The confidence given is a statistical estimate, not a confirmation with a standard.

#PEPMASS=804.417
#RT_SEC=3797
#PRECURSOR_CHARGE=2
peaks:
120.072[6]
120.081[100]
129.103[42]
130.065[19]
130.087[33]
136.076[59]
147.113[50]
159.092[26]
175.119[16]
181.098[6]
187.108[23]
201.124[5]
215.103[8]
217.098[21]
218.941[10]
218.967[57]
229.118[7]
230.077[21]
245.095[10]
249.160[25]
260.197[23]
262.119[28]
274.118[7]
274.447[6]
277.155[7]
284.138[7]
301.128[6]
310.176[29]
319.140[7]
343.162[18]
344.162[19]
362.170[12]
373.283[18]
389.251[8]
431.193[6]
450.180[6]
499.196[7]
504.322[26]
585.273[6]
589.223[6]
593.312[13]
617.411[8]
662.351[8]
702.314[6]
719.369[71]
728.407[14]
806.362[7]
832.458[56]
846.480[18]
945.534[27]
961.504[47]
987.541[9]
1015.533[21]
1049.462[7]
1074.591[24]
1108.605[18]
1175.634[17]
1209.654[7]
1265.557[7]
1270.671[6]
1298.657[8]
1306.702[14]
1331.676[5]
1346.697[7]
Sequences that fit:
  DVSPTYILGSADTLR - high, 99%
Theoretical neutral mass: 1606.8203 Da
Share of listed intensity explained: 28%
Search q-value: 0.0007
Source protein: Integrin alpha-PS3 (scb, O44386)
Position in protein: 664-678
Measured neutral mass: 1606.819 Da
What each peak is: 175.12 y1 | 389.25 y3 | 662.35 y6 | 719.37 y7 | 832.46 y8 | 945.53 y9 | 1108.61 y10 | 1209.65 y11 | 1306.70 y12 | 215.10 b2 | 187.11 a2 | 344.16 internal-PTY-18 | 362.17 internal-PTY | 136.08 Imm-Y

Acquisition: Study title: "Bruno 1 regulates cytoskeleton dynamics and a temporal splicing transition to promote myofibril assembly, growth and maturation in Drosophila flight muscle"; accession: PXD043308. organism=Drosophila melanogaster. Protein cleavage by trypsin. Which instrument and fragmentation? Q Exactive HF and HCD.